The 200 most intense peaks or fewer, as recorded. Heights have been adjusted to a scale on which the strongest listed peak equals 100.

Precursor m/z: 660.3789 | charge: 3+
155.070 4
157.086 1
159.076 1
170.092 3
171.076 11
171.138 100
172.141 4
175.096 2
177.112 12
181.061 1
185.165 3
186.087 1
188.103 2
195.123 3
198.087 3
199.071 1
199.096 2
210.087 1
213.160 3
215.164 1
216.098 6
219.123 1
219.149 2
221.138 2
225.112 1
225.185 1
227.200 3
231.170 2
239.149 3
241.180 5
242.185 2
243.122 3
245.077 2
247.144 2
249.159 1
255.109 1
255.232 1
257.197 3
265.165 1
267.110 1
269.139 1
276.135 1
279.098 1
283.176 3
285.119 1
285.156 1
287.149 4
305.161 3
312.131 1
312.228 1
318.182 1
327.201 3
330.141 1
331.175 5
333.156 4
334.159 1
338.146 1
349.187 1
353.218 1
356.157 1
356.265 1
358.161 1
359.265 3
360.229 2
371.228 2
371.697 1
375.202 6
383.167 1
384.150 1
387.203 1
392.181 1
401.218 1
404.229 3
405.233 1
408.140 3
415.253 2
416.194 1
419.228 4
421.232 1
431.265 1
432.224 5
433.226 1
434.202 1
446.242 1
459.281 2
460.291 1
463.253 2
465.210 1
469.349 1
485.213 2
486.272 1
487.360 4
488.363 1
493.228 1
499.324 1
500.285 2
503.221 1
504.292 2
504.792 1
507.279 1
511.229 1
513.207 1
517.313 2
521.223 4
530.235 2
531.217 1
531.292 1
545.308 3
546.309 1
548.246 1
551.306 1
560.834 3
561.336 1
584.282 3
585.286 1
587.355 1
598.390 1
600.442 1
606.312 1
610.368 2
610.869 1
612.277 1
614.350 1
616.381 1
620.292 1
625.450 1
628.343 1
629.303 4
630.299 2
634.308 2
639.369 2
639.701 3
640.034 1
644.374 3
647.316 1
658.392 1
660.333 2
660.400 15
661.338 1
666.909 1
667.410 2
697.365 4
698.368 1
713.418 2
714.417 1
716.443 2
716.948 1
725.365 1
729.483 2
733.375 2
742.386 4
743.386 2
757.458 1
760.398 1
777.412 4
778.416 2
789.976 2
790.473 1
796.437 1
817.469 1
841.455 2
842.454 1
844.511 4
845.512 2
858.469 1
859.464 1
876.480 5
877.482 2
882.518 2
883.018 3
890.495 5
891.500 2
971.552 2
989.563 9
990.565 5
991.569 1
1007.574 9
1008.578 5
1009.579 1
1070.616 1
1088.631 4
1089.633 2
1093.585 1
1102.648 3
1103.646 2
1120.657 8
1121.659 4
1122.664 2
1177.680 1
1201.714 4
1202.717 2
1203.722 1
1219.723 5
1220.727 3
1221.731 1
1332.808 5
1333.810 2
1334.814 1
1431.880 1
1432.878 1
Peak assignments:
  231.170 y(2) +VL
  359.265 y(3) +K
  487.360 y(4) +K
  600.442 y(5) +I
  729.483 y(6) +E
  844.511 y(7) +D
  1007.574 y(8) +Y
  504.292 y(8)++
  1120.657 y(9) +L
  560.834 y(9)++
  1219.723 y(10) +V
  610.368 y(10)++
  1332.808 y(11) +L
  666.909 y(11)++
  1431.880 y(12) +V
  716.443 y(12)++
  789.976 y(13)++ +F
  882.518 y(16)++ +GGA
  216.098 b(2) +[Carbamidomethyl]-GT
  330.141 b(4) +GG
  548.246 b(6) +AF
  647.316 b(7) +V
  760.398 b(8) +L
  213.160 y(2)-H2O
  469.349 y(4)-H2O
  989.563 y(8)-H2O
  1102.648 y(9)-H2O
  1201.714 y(10)-H2O
  658.392 y(11)-NH3++
  198.087 b(2)-H2O
  255.109 b(3)-H2O
  312.131 b(4)-H2O
  383.167 b(5)-H2O
  530.235 b(6)-H2O
  629.303 b(7)-H2O
  742.386 b(8)-H2O
  841.455 b(9)-H2O
  188.103 a(2)
  186.087 int(GGA)
  276.135 int(GAF)
  312.228 int(VLV)
  318.182 int(AFV)
  333.156 int(GGAF)
  353.218 int(EIK-H2O)
  356.265 int(KKV)
  358.161 int(DEI)
  360.229 int(FVL)
  371.228 int(EIK)
  375.202 int(GAFV)
  392.181 int(LYD)
  408.140 int(YDE)
  431.265 int(AFVL)
  499.324 int(EIKK)
  521.223 int(LYDE)
  334.159 int(GGAF) iso1
  488.363 y(4) iso1
  504.792 y(8)++ iso1
  561.336 y(9)++ iso1
  610.869 y(10)++ iso1
  667.410 y(11)++ iso1
  716.948 y(12)++ iso1
  743.386 b(8)-H2O iso1
  790.473 y(13)++ iso1
  842.454 b(9)-H2O iso1
  845.512 y(7) iso1
  883.018 y(16)++ iso1
  990.565 y(8)-H2O iso1
  991.569 y(8)-H2O iso2
  1008.578 y(8) iso1
  1009.579 y(8) iso2
  1103.646 y(9)-H2O iso1
  1121.659 y(9) iso1
  1122.664 y(9) iso2
  1202.717 y(10)-H2O iso1
  1203.722 y(10)-H2O iso2
  1220.727 y(10) iso1
  1221.731 y(10) iso2
  1333.810 y(11) iso1
  1334.814 y(11) iso2
  1432.878 y(12) iso1
Sequences that fit: {"[Carbamidomethyl]-GTGGAFVLVLYDEIKKVL": "very low, 25%"}
Measured neutral mass: 1978.115 Da

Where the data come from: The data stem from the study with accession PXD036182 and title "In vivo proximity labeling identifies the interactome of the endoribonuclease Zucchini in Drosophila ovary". Species of origin: Drosophila melanogaster. Recorded for this sample: material: ovary; extract: streptavidin-enriched biotinylated peptides. Proteolysis: trypsin. Acquisition details: instrument Orbitrap Eclipse, fragmentation HCD.